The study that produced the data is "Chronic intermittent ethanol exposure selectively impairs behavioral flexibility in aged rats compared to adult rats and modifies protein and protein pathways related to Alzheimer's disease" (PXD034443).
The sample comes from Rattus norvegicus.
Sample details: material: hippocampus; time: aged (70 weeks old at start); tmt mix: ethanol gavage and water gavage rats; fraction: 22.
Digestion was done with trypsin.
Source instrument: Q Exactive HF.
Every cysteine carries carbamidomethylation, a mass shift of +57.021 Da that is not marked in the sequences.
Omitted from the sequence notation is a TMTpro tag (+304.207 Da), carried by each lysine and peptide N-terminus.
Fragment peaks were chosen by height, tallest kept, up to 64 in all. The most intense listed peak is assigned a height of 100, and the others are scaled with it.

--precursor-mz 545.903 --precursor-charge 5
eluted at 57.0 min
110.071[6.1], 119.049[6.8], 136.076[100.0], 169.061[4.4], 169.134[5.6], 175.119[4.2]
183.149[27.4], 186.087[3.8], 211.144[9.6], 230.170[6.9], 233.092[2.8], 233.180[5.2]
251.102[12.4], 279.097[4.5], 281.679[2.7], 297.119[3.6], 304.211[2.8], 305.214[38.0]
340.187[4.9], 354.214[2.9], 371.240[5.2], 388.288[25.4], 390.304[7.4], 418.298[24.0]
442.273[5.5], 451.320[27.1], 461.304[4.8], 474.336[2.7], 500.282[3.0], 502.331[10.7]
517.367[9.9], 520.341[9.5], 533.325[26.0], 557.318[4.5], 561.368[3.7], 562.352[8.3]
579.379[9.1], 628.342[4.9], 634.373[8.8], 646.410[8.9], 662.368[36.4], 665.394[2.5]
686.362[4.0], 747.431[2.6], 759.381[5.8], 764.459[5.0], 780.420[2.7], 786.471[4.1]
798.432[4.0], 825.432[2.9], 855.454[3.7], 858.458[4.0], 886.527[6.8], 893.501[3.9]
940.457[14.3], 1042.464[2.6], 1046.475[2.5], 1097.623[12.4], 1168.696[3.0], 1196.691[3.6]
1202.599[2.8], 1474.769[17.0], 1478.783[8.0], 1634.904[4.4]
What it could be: {"IDEYDYSKPIEGQQK": "99%"}
Modified residues: only the fixed ones; Molecular formula: C104[13C]21H196N22[15N]6O38; Intensity explained: 66%; Bond coverage: 9 of 14; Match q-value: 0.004; Observed mass: 2724.479 Da; Order not fixed by the main ion series: Y6-I10, G12-Q13
Matched peaks: 136.08 [imm(Y)] | 305.21 [intact tag] | 662.37 [b3] | 183.15 [PI-CO internal] | 451.32 [y1] | 533.33 [b2] | 418.30 [b1] | 940.46 [b5] | 251.10 [YS internal] | 502.33 [SK-H2O internal] | 211.14 [PI internal] | 520.34 [SK internal] | 579.38 [y2] | 634.37 [a3] | 562.35 [y2-NH3] | 390.30 [a1] | 764.46 [y4] | 340.19 [PIE internal] | 279.10 [YD internal] | 798.43 [DYSK internal] | 893.50 [y5] | 186.09 [GQ internal] | 561.37 [y2-H2O] | 825.43 [b4] | 233.09 [YS-H2O internal] | 281.68 [y2-NH3++] | 747.43 [y4-NH3]